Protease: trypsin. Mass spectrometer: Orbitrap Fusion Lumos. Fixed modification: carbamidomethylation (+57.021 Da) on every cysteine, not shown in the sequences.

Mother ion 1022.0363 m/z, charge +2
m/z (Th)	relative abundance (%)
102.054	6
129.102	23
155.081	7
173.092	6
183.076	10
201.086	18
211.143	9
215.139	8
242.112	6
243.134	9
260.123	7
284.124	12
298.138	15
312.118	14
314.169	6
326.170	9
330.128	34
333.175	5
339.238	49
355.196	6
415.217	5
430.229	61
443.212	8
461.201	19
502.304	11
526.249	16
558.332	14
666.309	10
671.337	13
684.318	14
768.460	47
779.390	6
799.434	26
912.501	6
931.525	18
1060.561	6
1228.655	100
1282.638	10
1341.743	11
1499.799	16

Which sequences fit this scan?
EAELTGTLPAEYPLKPGEK (prob. 0.99)

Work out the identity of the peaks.
1228.66 = y(11), 430.23 = y(4), 339.24 = PLK internal, 768.46 = y(7), 330.13 = b(3), 129.10 = y(1)-H2O, 461.20 = PAEY internal, 931.53 = y(8), 201.09 = b(2), 1499.80 = y(14), 526.25 = b(5)-H2O, 298.14 = PAE internal, 684.32 = b(7)-H2O, 312.12 = b(3)-H2O, 671.34 = PAEYPL internal, 284.12 = PGE internal, 502.30 = YPLK internal, 1341.74 = y(12), 183.08 = b(2)-H2O, 211.14 = LP internal, 243.13 = EL internal, 215.14 = LT internal, 443.21 = b(4), 260.12 = TGT internal, 155.08 = PG internal, 173.09 = a(2), 314.17 = AEL internal, 102.05 = a(1), 1060.56 = y(9), 242.11 = TGT-H2O internal, 333.18 = y(3), 415.22 = a(4)

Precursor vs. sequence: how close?
With a calculated m/z of 1022.0359, the error comes to +0.4 ppm.

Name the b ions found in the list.
b2, b3 and b4.

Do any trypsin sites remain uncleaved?
Zero missed sites.

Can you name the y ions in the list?
y3, y4, y7, y8, y9, y11, y12 and y14.